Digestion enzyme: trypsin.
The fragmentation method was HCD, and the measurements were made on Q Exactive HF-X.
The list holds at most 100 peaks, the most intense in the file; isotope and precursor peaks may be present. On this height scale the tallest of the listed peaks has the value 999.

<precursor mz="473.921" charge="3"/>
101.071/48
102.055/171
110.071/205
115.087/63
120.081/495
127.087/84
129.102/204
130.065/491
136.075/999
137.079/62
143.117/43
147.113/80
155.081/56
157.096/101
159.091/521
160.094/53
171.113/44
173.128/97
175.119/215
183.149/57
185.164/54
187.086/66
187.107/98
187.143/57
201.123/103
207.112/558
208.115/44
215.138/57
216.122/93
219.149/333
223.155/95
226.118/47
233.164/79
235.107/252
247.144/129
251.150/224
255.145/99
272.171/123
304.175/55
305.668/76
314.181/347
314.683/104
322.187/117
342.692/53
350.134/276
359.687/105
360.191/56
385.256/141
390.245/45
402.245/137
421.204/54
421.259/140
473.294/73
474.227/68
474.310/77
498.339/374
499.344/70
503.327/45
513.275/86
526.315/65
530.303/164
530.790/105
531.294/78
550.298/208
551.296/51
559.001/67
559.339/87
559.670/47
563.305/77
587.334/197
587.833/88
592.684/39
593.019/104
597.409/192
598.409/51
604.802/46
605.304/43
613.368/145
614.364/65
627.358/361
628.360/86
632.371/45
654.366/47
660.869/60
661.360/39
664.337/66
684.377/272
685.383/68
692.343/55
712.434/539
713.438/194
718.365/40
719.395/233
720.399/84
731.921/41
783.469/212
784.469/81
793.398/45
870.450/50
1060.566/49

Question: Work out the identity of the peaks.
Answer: y1 +R = 175.119, y3 +NI = 402.245, y4 +Q = 530.303, y5 +P = 627.358, y5 2+ = 314.181, y6 +G = 684.377, y6 2+ = 342.692, y7 +W = 870.450, b2 +HL = 251.150, b3 +A = 322.187, b4 +V = 421.259, b5 +E = 550.298, b7 +WG = 793.398, y4-NH3 = 513.275, y5-NH3 2+ = 305.668, b3-H2O = 304.175, b6-H2O = 718.365, b6-H2O 2+ = 359.687, a2 = 223.155, Imm-Q = 101.071, Imm-E = 102.055, Imm-H = 110.071, Imm-W = 159.091, Imm-W iso1 = 160.094, y5 2+ iso1 = 314.683, b6-H2O 2+ iso1 = 360.191, b5 iso1 = 551.296, y5 iso1 = 628.360, y6 iso1 = 685.383

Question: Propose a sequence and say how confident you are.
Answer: {"HLAVEWGPQNIR": 0.99}
Likely also present: YADVIIPR, charge 2, m/z 473.77; its peaks: b2 = 235.107, y2 = 272.171, b3 = 350.134, y3 = 385.256, y4 = 498.339, y5 = 597.409, y6 = 712.434, y7 = 783.469